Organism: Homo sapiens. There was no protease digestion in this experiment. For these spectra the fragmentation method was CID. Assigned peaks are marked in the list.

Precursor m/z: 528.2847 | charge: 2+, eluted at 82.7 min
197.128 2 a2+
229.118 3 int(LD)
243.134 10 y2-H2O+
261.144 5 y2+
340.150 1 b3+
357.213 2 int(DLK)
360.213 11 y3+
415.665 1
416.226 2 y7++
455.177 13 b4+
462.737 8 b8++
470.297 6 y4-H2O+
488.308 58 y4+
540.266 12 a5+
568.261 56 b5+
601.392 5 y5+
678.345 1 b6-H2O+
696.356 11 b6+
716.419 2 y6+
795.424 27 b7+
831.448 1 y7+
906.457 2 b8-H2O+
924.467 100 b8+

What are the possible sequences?
(-17.03)-QLDDLKVEL
Probability: 0.99